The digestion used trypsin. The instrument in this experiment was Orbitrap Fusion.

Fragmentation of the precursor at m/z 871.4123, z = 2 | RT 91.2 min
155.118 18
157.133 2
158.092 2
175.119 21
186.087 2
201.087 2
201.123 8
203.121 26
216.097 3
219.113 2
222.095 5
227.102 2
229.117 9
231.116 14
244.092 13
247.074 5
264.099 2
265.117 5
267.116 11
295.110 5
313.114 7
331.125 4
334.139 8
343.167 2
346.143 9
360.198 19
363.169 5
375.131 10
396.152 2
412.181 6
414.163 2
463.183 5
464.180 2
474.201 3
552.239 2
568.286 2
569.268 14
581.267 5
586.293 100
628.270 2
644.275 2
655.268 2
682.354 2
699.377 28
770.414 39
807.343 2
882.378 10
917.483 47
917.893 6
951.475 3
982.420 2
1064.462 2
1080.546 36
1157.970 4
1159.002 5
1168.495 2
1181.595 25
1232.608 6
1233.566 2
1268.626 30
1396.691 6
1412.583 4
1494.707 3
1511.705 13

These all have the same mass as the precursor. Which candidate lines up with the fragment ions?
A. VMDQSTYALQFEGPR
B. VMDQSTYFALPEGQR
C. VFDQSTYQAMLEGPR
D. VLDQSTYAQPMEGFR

Answer: B
For the b and y ions, the match counts are 10 for A, 14 for B, 1 for C and 1 for D.

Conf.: almost certain
Marked peaks: y1-NH3 158.09; y1 175.12; internal-GQ 186.09; a2 203.12; internal-QS 216.10; internal-FA 219.11; internal-PE 227.10; b2 231.12; internal-DQ 244.09; internal-MD 247.07; internal-TY 265.12; internal-DQS-H2O 313.11; internal-DQS 331.13; b3 346.14; y3 360.20; internal-MDQ 375.13; internal-PEGQ 412.18; b4 474.20; y5-H2O 568.29; y5-NH3 569.27; y5 586.29; b6-H2O 644.28; y6-NH3 682.35; y6 699.38; y7 770.41; y8 917.48; y9 1080.55; y10 1181.60; y11 1268.63; y12 1396.69; y13 1511.71